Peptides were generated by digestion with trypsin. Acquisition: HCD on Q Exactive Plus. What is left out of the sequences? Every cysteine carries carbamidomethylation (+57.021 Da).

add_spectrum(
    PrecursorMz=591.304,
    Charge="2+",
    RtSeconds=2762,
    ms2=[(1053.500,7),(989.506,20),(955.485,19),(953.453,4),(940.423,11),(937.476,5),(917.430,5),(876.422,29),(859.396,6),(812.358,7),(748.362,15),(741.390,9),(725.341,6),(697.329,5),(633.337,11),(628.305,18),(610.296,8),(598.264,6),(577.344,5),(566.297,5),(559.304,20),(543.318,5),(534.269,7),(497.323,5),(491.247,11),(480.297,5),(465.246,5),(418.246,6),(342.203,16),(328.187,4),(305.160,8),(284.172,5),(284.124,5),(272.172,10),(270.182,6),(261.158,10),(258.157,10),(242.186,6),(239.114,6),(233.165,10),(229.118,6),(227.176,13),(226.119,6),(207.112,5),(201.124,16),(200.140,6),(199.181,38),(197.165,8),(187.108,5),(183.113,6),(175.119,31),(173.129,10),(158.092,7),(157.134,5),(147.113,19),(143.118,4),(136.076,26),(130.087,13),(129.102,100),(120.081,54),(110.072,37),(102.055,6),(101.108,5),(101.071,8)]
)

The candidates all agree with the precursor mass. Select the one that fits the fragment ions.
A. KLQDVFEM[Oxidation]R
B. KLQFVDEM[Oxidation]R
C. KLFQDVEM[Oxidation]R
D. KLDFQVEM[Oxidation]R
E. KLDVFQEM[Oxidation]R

A
Count the b and y ions that match: 7 for A, 5 for B, 4 for C, 4 for D and 4 for E.

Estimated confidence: firm
Identified fragments: immonium F 120.081 | y1+ 175.119 | y7-CH4SO+ 876.422 | parent-CH4SO++ 559.304 | y8-CH4SO+ 989.506 | y6-CH4SO+ 748.362 | y5-CH4SO+ 633.337 | y7+ 940.423 | y2-CH4SO+ 258.157 | immonium Q 101.071 | y6+ 812.358 | y8+ 1053.500 | y4-CH4SO+ 534.269 | y1-NH3+ 158.092 | immonium E 102.055 | y4+ 598.264 | b2+ 242.186 | a1+ 101.108 | y5+ 697.329